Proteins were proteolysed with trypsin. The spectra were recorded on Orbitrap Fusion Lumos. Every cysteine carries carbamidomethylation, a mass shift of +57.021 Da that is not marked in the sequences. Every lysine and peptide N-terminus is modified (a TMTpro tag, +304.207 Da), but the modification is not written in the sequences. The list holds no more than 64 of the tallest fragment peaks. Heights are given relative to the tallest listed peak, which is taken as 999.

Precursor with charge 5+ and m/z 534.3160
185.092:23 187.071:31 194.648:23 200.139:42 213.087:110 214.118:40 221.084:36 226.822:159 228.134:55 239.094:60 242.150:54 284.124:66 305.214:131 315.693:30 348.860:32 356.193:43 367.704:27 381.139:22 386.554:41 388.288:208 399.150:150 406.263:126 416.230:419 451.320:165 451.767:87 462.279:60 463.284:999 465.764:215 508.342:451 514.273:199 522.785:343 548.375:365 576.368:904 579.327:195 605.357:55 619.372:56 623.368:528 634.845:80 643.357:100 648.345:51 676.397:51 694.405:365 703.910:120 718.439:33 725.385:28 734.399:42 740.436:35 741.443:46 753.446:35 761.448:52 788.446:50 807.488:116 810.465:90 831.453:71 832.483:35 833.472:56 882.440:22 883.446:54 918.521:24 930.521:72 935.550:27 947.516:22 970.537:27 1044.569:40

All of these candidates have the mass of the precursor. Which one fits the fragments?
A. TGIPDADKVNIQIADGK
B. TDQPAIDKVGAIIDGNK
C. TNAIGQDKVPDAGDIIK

A: TGIPDADKVNIQIADGK. Matched ions (b and y): 13 for A, 3 for B and 3 for C.

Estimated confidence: 99%
Fragment assignments:
| m/z | ion |
|---|---|
| 463.284 | b2 |
| 576.368 | b3 |
| 623.368 | y3 |
| 508.342 | y2 |
| 548.375 | a3 |
| 694.405 | y4 |
| 451.320 | y1 |
| 399.150 | internal PDAD |
| 305.214 | cleaved tag |
| 406.263 | b1 |
| 703.910 | b8²⁺ |
| 807.488 | y5 |
| 213.087 | internal PD |
| 810.465 | b10²⁺ |
| 930.521 | internal PDADKV |
| 831.453 | internal PDADK |
| 284.124 | internal PDA |
| 619.372 | internal ADK |
| 228.134 | internal NI |
| 605.357 | y3-H2O |
| 242.150 | internal IQ |
| 761.448 | internal DKVN |
| 676.397 | y4-H2O |
| 788.446 | b5 |
| 356.193 | internal NIQ |
| 734.399 | internal DADK |
| 200.139 | internal NI-CO |
| 214.118 | internal VN |
| 753.446 | b9²⁺ |
| 718.439 | internal ADKV |
| 187.071 | internal DA |
| 935.550 | y6 |
| 918.521 | y6-NH3 |
| 185.092 | internal PD-CO |